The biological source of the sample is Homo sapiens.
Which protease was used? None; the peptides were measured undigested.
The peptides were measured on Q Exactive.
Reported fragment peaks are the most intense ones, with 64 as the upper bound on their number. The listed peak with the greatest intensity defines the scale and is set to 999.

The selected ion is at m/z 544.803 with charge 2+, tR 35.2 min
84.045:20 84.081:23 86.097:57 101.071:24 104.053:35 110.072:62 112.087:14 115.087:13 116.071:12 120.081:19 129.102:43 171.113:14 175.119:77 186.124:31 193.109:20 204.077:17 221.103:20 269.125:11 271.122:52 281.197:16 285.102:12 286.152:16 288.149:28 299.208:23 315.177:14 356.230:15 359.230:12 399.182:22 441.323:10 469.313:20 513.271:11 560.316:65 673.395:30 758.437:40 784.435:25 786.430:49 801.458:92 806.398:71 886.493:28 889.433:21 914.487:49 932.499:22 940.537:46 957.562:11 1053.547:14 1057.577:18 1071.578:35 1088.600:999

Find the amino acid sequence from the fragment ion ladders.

The neutral mass calculated from the precursor m/z 544.803 and charge 2+ is 1087.591 Da.

For the y series, read from the C-terminus and start from water plus a proton (19.018):
y1 175.119: +156.101 = R
y ion 560.316: +385.197 = a stretch that the mass alone does not identify
y ion 673.395: +113.079 = L/I
y ion 801.458: +128.063 = Q
y ion 957.562: +156.104 = R
What remains between the final y ion and the whole peptide (MH+)? 131.04 = M

b ladder, starting at 1.007 for a proton, read from the N-terminus:
b2 288.149: +287.142 = possibly M + R, or T + W
b ion 786.430: +498.281 = a stretch that the mass alone does not identify
b ion 914.487: +128.057 = Q
What is left from the last b ion to MH+ less water: 156.10 = R

The complement of y 560.316 lies 257.14 from b 786.430: possibly E + K, or R + T

What the steps support is MRQL[257.14 Da]QR; they leave the rest open. Each L may be isoleucine.

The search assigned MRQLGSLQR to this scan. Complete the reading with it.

Gap 257.14 -> GSL (257.138)
Whole peptide: calculated 1087.592 Da, measured 1087.591.

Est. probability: 99%
Assignments: y1 at 175.119; y5 at 560.316; y6 at 673.395; y7 at 801.458; y8 at 957.562; b2 at 288.149; b7 at 786.430; b8 at 914.487; y2-17 at 286.152; y7-17 at 784.435; y8-17 at 940.537; b2-17 at 271.122; b3-17 at 399.182; a7 at 758.437; a8 at 886.493; p at 1088.600; immonium Q-17 at 84.045; immonium L/I at 86.097; immonium Q at 101.071; immonium M at 104.053; immonium R-17 at 112.087